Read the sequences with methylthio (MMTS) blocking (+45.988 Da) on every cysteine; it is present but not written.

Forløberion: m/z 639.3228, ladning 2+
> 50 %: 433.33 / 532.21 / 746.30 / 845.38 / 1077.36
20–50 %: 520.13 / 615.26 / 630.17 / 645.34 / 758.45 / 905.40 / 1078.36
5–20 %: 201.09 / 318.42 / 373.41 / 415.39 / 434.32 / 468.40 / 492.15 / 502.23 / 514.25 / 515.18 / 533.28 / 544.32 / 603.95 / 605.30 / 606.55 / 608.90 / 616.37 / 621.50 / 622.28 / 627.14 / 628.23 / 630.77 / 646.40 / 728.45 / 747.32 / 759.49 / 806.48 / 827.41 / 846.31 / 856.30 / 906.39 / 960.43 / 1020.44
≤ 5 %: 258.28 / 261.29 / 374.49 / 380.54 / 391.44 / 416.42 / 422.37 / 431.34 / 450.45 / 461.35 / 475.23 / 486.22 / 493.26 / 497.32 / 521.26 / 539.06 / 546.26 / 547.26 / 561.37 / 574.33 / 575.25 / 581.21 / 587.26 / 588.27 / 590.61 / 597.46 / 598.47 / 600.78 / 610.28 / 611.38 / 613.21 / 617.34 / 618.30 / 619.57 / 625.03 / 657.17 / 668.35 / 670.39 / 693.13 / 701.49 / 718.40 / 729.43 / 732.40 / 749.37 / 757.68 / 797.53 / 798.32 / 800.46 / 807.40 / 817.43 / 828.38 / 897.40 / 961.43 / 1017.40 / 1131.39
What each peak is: [(318.42, "y3 +GNK"), (433.33, "y4 +N[Deamidated]"), (532.21, "y5 +V"), (645.34, "y6 +I"), (758.45, "y7 +L"), (905.40, "y8 +F"), (1020.44, "y9 +D"), (1077.36, "y10 +G"), (603.95, "y11^2 +E"), (201.09, "b2 +AE"), (520.13, "b5 +GDF"), (746.30, "b7 +LI"), (845.38, "b8 +V"), (960.43, "b9 +N[Deamidated]"), (1017.40, "b10 +G"), (1131.39, "b11 +N"), (514.25, "y5-H2O"), (515.18, "y5-NH3"), (615.26, "b6-H2O"), (728.45, "b7-H2O"), (827.41, "b8-H2O"), (492.15, "a5"), (630.17, "precursor-H2O^2"), (434.32, "y4 13C"), (521.26, "b5 13C"), (533.28, "y5 13C"), (616.37, "b6-H2O 13C"), (646.40, "y6 13C"), (729.43, "b7-H2O 13C"), (747.32, "b7 13C"), (759.49, "y7 13C"), (828.38, "b8-H2O 13C"), (846.31, "b8 13C"), (906.39, "y8 13C"), (961.43, "b9 13C"), (1078.36, "y10 13C")]
Interpretation: AEGDFLIVN[Deamidated]GNK
P(correct): 99%
Mass error: +0.9 ppm
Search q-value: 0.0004
Protein: Glyceraldehyde-3-phosphate dehydrogenase (BEMITA_LOCUS8177, M9V879)
Location: 59-70
Taxon: Bemisia tabaci
Residues whose order the peaks leave open: none

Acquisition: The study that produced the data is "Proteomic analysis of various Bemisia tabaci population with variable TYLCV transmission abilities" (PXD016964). The biological material was derived from Bemisia tabaci. Recorded for this sample: material: whole adult insects; medium: cotton seedlings. The protease here was trypsin. Acquired on LTQ Orbitrap Velos. Fragment tolerance: 0.5 m/z.